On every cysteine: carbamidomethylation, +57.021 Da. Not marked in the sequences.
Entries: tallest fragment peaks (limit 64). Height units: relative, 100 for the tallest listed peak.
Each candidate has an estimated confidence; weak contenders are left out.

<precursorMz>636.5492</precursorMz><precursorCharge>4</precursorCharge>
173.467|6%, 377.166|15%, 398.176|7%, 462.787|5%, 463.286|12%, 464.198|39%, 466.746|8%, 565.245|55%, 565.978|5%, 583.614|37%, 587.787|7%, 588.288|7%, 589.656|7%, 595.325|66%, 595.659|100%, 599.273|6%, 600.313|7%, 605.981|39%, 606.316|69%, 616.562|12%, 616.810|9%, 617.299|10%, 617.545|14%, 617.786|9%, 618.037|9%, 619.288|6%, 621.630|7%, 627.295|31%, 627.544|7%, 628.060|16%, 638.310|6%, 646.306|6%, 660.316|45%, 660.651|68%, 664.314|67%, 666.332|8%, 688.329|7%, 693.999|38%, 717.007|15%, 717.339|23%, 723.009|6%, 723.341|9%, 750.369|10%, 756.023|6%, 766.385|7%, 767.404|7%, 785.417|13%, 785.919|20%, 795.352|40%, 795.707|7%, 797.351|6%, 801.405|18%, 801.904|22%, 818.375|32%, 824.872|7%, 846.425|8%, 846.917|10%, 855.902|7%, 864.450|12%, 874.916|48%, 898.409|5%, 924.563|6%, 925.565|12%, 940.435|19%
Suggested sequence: HEGIVEHCVLTSTGDLMVTSDDK [0.90]
PTMs: only the fixed ones
Intensity explained: 47%
Cleavages seen: 8 of 22
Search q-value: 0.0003
Source protein: NACHT and WD repeat domain-containing protein 2 (Nwd2, Q6P5U7)
Position in protein: 1356-1378
Order taken from the database: H1-L10, S12-D15, D21-K23
Assigned peaks: 377.166 -> y3, 398.176 -> y7^2, 464.198 -> y4, 565.245 -> y5, 583.614 -> b16^3, 587.787 -> b10^2, 588.288 -> b10^2 iso1, 627.295 -> b17^3, 638.310 -> b11^2, 646.306 -> y6-H2O, 660.316 -> b18^3, 660.651 -> b18^3 iso1, 664.314 -> y6, 693.999 -> b19^3, 723.009 -> b20^3, 723.341 -> b13-H2O^2, 795.352 -> y7, 818.375 -> b15^2, 874.916 -> b16^2, 940.435 -> b17^2

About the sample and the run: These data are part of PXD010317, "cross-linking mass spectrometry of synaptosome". The sample under study is from Mus musculus. Conditions of this sample: run type: fraction series; strain: C57BL/6; material: hippocampus; extract: synaptosome fraction; treatment: DSSO cross-linking; fraction: SCX fraction 18. Digested with trypsin. Spectra from LTQ Orbitrap Elite, fragmentation method CID.